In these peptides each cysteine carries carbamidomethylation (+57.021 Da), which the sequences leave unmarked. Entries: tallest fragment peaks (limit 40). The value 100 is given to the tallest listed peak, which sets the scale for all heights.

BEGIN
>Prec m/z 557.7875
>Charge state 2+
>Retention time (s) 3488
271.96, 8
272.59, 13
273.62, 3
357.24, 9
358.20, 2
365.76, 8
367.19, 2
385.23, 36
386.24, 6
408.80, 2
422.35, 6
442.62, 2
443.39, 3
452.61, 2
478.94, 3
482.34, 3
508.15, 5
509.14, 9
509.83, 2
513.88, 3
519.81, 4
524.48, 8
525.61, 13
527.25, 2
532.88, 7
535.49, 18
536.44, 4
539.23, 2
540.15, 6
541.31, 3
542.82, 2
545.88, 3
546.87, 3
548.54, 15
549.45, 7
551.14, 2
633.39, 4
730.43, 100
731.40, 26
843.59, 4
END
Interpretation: SALLPPPS(+79.97)PR
Conf.: 99%
Mods: phosphorylation on S8
Calculated mass: 1113.5584 Da
Explained intensity: 63%
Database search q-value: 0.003
Source protein: Striated muscle-specific serine/threonine-protein kinase (Speg, Q62407)
Position in protein: 309-318
Organism: Mus musculus
Peak annotations: y5 (633.39), y6 +P (730.43), y6(2+) (365.76), y8(2+) +LL (478.94), b4 (385.23), b5 +P (482.34), y5-98 (535.49), y2 or b3 (272.59), parent-98(2+) (509.14), b4+i (386.24), y6+i (731.40)

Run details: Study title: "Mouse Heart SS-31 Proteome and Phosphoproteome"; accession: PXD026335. Taxonomy: Mus musculus. Digestion of the proteins employed trypsin. How were the ions fragmented? By CID. Expect fragment mass errors of up to 0.5 m/z.